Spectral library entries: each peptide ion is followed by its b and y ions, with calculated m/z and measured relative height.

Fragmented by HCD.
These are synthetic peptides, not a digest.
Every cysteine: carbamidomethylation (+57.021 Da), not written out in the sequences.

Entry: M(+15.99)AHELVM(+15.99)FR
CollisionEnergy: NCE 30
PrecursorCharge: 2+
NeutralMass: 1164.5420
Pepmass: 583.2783
m_z: [175.119, 219.080, 322.187, 356.139, 469.223, 474.242, 485.181, 509.761, 568.291, 598.265, 681.375, 697.334, 810.418, 844.369, 947.477, 1018.514]
y: [60, 60, 40, 160, 80, 1000, 120, 120, 140, 80, 300, 60, 420, 20, 140, 40]
ion: ["y1", "b2", "y2", "b3", "y3", "y7²⁺", "b4", "y8²⁺", "y4", "b5", "y5", "b6", "y6", "b7", "y7", "y8"]

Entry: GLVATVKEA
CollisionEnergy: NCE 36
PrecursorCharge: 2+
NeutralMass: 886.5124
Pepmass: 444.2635
m_z: [171.113, 219.098, 270.181, 347.193, 446.261, 547.309, 618.346, 717.414]
y: [990, 40, 270, 1000, 170, 210, 320, 80]
ion: ["b2", "y2", "b3", "y3", "y4", "y5", "y6", "y7"]

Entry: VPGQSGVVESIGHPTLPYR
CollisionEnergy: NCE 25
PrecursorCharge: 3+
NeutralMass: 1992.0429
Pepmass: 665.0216
m_z: [197.128, 624.323, 746.420, 762.912, 806.428, 898.968, 947.495]
y: [200, 600, 800, 400, 800, 1000, 200]
ion: ["b2", "b13²⁺", "y6", "y14²⁺", "y15²⁺", "y17²⁺", "y18²⁺"]

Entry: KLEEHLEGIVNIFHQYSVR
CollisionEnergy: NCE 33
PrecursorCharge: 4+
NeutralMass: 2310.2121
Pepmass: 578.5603
m_z: [175.119, 242.186, 274.187, 319.169, 361.219, 371.229, 375.711, 395.204, 440.232, 468.738, 500.271, 524.283, 525.280, 553.967, 574.819, 582.301, 596.653, 604.657, 631.836, 637.330, 647.671, 652.341, 688.378, 690.685, 716.888, 728.380, 750.414, 761.917, 781.410, 789.400, 830.446, 837.952, 879.457, 906.481, 936.469, 1049.553, 1163.596, 1262.664]
y: [551, 58, 43, 435, 145, 87, 159, 493, 319, 478, 87, 478, 464, 72, 1000, 435, 43, 232, 957, 768, 72, 739, 362, 217, 696, 841, 72, 43, 478, 696, 58, 203, 43, 43, 406, 101, 101, 58]
ion: ["y1", "b2", "y2", "b5²⁺", "y3", "b3", "b6²⁺", "y6²⁺", "b7²⁺", "y7²⁺", "b4", "y4", "y8²⁺", "b14³⁺", "b10²⁺", "y9²⁺", "b15³⁺", "y15³⁺", "y10²⁺", "b5", "y16³⁺", "y5", "y11²⁺", "y17³⁺", "y12²⁺", "y18³⁺", "b6", "b13²⁺", "y13²⁺", "y6", "b14²⁺", "y14²⁺", "b7", "y15²⁺", "y7", "y8", "y9", "y10"]

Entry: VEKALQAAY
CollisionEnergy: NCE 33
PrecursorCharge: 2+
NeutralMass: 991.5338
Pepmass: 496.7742
m_z: [182.081, 229.118, 253.118, 271.171, 324.155, 335.200, 357.213, 370.719, 406.237, 428.250, 452.214, 541.334, 565.298, 669.393, 740.430, 764.430, 811.467, 893.473]
y: [1000, 130, 260, 20, 20, 70, 50, 80, 20, 120, 20, 70, 20, 130, 240, 150, 90, 60]
ion: ["y1", "b2", "y2", "b5²⁺", "y3", "b6²⁺", "b3", "b7²⁺", "b8²⁺", "b4", "y4", "b5", "y5", "b6", "b7", "y7", "b8", "y8"]